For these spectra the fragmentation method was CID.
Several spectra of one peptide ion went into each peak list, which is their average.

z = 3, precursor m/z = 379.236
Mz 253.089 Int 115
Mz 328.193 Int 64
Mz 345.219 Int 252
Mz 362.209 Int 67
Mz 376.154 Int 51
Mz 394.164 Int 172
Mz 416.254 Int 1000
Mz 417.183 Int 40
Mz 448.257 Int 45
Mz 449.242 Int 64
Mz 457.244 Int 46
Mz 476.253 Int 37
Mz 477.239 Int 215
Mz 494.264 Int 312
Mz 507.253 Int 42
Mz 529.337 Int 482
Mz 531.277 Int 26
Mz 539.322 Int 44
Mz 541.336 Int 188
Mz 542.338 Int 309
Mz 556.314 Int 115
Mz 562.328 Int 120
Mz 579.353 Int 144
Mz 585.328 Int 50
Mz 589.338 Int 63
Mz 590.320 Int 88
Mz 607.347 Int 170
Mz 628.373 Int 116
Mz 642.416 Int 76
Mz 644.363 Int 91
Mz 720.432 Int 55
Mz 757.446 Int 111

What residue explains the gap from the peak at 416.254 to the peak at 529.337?
Difference 113.083, in line with leucine or isoleucine (L/I) (residue mass 113.084).

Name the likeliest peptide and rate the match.
KLHDLLAVAR
Probability: 99%
Other contenders: none in contention

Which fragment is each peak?
253.089 (int. HD), 328.193 (y3-NH3), 345.219 (y3), 362.209 (b3-NH3), 416.254 (y4), 476.253 (b4-H2O), 477.239 (b4-NH3), 494.264 (b4), 529.337 (y5), 579.353 (a5), 589.338 (b5-H2O), 590.320 (b5-NH3), 607.347 (b5), 642.416 (y6), 720.432 (b6), 757.446 (y7)

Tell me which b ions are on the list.
b4, b5 and b6.

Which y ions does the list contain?
y3, y4, y5, y6 and y7.

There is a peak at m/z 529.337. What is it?
m/z 529.337 is y5: the last 5 residues (LAVAR), charge 1+.

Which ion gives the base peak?
The signal at m/z 416.254 corresponds to y4, namely the last 4 residues (AVAR), charge 1+.